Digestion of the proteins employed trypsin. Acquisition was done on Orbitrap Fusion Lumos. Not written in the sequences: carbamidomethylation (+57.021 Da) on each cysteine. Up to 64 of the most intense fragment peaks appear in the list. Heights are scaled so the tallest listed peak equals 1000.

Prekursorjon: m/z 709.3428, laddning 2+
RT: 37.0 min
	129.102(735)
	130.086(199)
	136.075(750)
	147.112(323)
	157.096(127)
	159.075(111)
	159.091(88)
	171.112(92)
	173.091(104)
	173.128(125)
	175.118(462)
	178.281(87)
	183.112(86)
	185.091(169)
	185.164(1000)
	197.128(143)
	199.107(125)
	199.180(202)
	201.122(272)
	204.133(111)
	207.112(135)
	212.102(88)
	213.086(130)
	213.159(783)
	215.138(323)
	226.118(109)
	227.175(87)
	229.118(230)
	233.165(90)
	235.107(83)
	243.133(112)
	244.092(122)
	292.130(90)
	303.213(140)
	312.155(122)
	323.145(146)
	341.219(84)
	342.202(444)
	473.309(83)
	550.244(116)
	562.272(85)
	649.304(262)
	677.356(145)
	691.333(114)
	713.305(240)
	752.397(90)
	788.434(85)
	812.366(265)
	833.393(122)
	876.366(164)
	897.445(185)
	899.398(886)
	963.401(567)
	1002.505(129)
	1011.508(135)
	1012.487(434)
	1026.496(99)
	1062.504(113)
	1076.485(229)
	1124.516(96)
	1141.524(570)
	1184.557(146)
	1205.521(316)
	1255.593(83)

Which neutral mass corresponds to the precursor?
The expression (m/z − 1.00728) × 2 evaluates to 1416.671 Da.

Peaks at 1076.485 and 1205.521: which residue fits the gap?
A residue mass of 129.043, that of glutamate (E), matches the observed gap of 129.036.

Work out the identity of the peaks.
y1 +R = 175.118 | y4 +NM[+15.9949]N = 550.244 | y5 +Y = 713.305 | y6 +Y = 876.366 | y7 +S = 963.401 | y8 +I = 1076.485 | y9 +E = 1205.521 | b2 +IV = 213.159 | b3 +E = 342.202 | y5-CH4SO = 649.304 | y6-CH4SO = 812.366 | y7-CH4SO = 899.398 | y8-CH4SO = 1012.487 | y9-CH4SO = 1141.524 | a2 = 185.164 | imm Y = 136.075

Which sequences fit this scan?
1. IVEISYYNM[+15.9949]NR [very strong, 99%]

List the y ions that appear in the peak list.
y1, y4, y5, y6, y7, y8 and y9.

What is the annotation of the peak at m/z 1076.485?
It is y8 at m/z 1076.485: the last 8 residues (ISYYNMNR), charge 1+.

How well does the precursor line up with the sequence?
The computed m/z is 709.3427; the error is therefore +0.2 ppm.